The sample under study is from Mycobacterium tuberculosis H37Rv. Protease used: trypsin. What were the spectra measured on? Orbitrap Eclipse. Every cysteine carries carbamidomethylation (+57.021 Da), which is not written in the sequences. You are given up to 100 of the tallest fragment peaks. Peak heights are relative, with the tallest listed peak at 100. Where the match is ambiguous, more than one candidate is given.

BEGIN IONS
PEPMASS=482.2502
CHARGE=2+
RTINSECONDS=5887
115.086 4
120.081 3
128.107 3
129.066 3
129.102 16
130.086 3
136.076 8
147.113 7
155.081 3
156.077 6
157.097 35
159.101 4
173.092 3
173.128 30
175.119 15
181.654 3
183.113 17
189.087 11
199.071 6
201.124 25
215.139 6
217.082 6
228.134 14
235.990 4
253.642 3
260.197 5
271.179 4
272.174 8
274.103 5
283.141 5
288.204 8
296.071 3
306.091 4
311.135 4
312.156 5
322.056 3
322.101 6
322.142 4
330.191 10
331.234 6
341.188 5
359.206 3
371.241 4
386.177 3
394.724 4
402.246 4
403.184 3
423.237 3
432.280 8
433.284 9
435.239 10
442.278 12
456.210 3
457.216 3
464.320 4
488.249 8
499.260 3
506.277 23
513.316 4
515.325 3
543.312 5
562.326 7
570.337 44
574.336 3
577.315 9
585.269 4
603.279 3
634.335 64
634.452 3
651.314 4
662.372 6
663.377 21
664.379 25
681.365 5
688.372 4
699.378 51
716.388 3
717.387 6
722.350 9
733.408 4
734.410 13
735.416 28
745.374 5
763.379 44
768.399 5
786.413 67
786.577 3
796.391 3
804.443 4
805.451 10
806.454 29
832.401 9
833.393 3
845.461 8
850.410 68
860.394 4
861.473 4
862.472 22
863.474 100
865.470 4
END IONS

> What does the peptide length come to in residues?
It contains 9 residues.

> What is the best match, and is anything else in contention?
ISEGAAM(+15.99)IR
Confidence: 99%

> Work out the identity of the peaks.
175.119 y1, 288.204 y2, 435.239 y3, 506.277 y4, 253.642 y4 2+, 577.315 y5, 634.335 y6, 763.379 y7, 850.410 y8, 201.124 b2, 271.179 y2-NH3, 371.241 y3-CH4SO, 442.278 y4-CH4SO, 513.316 y5-CH4SO, 570.337 y6-CH4SO, 699.378 y7-CH4SO, 745.374 y7-H2O, 786.413 y8-CH4SO, 832.401 y8-H2O, 183.113 b2-H2O, 312.156 b3-H2O, 173.128 a2, 274.103 int SEG
Another precursor seems to contribute: VGAATETALK [z=2] - 147.113 y1, 157.097 b2, 228.134 b3, 260.197 y2, 331.234 y3, 432.280 y4, 662.372 y6, 733.408 y7, 804.443 y8, 861.473 y9